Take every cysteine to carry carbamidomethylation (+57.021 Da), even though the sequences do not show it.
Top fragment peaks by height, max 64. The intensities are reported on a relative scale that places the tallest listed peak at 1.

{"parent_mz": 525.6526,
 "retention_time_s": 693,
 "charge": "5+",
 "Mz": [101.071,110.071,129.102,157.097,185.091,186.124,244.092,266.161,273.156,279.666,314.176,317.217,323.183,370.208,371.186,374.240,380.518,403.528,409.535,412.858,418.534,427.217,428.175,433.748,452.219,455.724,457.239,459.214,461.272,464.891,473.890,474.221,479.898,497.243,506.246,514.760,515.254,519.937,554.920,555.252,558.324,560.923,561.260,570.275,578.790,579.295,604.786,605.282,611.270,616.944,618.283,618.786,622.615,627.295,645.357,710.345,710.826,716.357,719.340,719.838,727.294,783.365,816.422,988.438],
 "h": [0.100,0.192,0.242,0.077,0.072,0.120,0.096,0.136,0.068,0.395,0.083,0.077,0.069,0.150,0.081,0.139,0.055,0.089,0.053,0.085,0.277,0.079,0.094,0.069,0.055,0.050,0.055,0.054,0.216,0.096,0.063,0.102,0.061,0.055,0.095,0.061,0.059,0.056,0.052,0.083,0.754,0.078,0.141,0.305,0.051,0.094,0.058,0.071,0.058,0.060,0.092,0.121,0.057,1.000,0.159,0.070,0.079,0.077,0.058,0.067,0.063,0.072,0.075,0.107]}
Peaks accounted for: Imm-Q at 101.071, Imm-H at 110.071, internal PS-CO at 157.097, internal PS at 185.091, internal KG at 186.124, internal QD at 244.092, b2 at 266.161, internal SGK at 273.156, y6(2+) at 279.666, y7-H2O(2+) at 314.176, y3 at 317.217, b3 at 323.183, internal PSGK at 370.208, y4 at 374.240, b11(3+) at 380.518, b12(3+) at 418.534, b8(2+) at 427.217, internal PSQD at 428.175, b9(2+) at 455.724, y5 at 461.272, internal QAHH at 474.221, b14(3+) at 479.898, b10-H2O(2+) at 497.243, b10(2+) at 506.246, y6 at 558.324, b16(3+) at 560.923, b16(3+) 13C at 561.260, b11(2+) at 570.275, b6 at 579.295, b12-H2O(2+) at 618.283, b12-NH3(2+) at 618.786, b18(3+) at 622.615, b12(2+) at 627.295, y7 at 645.357, b14-NH3(2+) at 710.826, b7 at 716.357, b14(2+) at 719.340, b14(2+) 13C at 719.838, b15(2+) at 783.365, y9 at 816.422
Interpretation: HKGGQAHHGTQNPSQDQGNSPSGKGL (confidence 99%)
Molecular formula: C106H166N40O39
Calculated monoisotopic mass: 2623.2236 Da
Matched intensity: 77%
Cleavages seen: 19 of 25
Species: Homo sapiens
Observed mass: 2623.227 Da
Termini: one end was not made by the enzyme

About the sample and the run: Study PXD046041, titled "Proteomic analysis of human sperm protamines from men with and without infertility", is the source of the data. Taxonomy: Homo sapiens. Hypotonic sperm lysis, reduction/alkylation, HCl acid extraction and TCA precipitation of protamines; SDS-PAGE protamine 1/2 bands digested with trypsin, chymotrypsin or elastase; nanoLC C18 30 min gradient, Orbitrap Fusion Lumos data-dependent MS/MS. Sample details: material: sperm; extract: acid-extracted protamines, gel bands of protamine 1 and 2. Cleavage enzyme: chymotrypsin. The data come from Orbitrap Fusion Lumos.